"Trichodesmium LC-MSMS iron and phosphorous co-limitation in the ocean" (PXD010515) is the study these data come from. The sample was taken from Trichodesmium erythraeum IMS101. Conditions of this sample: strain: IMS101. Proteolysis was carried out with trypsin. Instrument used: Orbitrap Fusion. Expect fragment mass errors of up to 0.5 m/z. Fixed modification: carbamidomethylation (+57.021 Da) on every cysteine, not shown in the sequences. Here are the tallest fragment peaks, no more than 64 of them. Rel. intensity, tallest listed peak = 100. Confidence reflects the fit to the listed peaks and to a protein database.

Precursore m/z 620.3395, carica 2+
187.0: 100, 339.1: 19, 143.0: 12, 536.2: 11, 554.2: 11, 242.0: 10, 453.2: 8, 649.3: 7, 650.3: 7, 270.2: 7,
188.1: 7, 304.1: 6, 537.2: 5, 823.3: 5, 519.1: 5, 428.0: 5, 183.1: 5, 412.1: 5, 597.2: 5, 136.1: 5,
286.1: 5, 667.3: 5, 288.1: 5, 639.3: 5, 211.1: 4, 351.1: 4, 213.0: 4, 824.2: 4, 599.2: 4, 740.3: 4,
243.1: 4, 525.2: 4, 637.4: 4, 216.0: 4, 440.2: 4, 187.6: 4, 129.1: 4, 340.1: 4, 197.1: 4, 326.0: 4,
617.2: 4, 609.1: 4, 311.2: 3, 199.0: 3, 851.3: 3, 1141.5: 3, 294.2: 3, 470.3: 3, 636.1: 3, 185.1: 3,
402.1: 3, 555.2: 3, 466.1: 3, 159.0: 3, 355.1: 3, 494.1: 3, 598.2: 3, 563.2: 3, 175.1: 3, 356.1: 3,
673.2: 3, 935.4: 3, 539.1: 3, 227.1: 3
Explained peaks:
187.0 → y2
286.1 → y3
288.1 → b2
740.3 → b6
597.2 → y6-NH3
935.4 → y9-NH3
270.2 → b2-H2O
823.3 → b7-H2O
470.3 → a4
Top candidate: WTPLQNTLVPA
Assignment confidence: 0.90
Runners-up: none found
PTMs: none; Formula: C58H90N14O16; Error: -1.2 ppm; Bonds covered: 4 of 10; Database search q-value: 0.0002; Source protein: NAD(P)H-quinone oxidoreductase subunit N (ndhN, Q110A6); Location: 148-158; Protein's organism: Trichodesmium erythraeum; Measured neutral mass: 1238.664 Da; Residues the ladder does not order: W1-T2, P3-N6, T7-L8, P10-A11